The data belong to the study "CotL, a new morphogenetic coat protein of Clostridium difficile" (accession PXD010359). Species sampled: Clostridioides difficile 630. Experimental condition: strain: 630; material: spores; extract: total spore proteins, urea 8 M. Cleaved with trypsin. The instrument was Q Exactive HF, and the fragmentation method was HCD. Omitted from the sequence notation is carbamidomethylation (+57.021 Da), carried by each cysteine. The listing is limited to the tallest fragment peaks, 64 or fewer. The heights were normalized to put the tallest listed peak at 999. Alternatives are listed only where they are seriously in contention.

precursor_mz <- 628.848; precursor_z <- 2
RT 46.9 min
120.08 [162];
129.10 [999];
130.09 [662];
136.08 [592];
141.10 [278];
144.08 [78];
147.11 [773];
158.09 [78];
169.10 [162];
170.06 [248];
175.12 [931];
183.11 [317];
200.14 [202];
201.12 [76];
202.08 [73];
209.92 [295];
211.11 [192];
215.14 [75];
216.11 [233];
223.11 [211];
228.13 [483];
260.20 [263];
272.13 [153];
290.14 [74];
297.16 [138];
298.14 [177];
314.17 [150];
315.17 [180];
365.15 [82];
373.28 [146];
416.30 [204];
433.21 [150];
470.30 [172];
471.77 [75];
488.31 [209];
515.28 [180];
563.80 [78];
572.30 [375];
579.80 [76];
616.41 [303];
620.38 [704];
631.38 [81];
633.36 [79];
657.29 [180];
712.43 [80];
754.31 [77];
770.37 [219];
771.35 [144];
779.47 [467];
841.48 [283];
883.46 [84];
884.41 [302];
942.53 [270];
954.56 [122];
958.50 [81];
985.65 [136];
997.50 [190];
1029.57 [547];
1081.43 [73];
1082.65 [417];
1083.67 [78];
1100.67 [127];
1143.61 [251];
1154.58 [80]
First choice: INSYYKDILK
Conf.: 0.99
Modifications: none
Formula: C59H93N13O17
Bonds covered: 9 of 9
Protein match: RNA polymerase sigma-54 factor (rpoN, Q181U0)
Species: Clostridioides difficile
Precursor neutral mass: 1255.681 Da
Order not fixed by the main ion series: none
Labelled peaks:
129.10,y1-H2O
130.09,y1-NH3
136.08,immonium Y
147.11,y1
200.14,a2
202.08,NS internal
211.11,b2-NH3
228.13,b2
260.20,y2
297.16,b3-H2O
298.14,b3-NH3
315.17,b3
365.15,NSY internal
373.28,y3
470.30,y4-H2O
471.77,y7^2
488.31,y4
515.28,y8^2
563.80,y9-NH3^2
572.30,y9^2
616.41,y5
779.47,y6
884.41,b7
942.53,y7
997.50,b8
1029.57,y8
1143.61,y9